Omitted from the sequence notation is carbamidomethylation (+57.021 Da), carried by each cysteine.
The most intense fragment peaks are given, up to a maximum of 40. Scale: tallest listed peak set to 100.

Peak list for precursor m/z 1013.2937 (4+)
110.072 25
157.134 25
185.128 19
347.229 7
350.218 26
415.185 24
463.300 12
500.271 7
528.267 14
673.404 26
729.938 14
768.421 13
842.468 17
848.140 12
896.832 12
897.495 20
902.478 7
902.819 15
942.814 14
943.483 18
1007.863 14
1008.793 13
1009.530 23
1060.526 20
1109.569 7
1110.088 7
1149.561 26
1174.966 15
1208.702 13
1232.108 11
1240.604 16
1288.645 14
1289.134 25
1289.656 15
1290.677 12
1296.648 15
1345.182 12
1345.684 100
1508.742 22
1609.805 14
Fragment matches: [(347.229, "y3 +SLK"), (1149.561, "y10"), (1345.684, "y12 +PV"), (1508.742, "y13 +Y"), (1609.805, "y14 +T"), (1109.569, "y20 2+"), (1296.648, "y23 2+ +LNM(+15.99)"), (1174.966, "y31 3+"), (185.128, "b2 +AL"), (415.185, "b4 +DD"), (528.267, "b5 +I"), (673.404, "b12 2+"), (729.938, "b13 2+ +I"), (848.140, "b23 3+"), (157.134, "a2"), (500.271, "a5"), (1008.793, "parent-H2O 4+"), (350.218, "int(LVH)"), (463.300, "int(LVHI)"), (110.072, "imm. H")]
Likeliest peptide: ALDDILNLKLVHILNM(+15.99)VTGTIHTYPVTEDESLQSLK
Confidence: 90%
Mods: oxidation on M16 | Theoretical neutral mass: 4049.1395 Da | Precursor mass error: +1.5 ppm | Share of listed intensity explained: 59% | Bond coverage: 11 of 35 | Organism: Homo sapiens | Observed mass: 4049.146 Da

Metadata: The sample was obtained from Homo sapiens. The protein sample was treated with trypsin for digestion. Precursor fragmentation: HCD.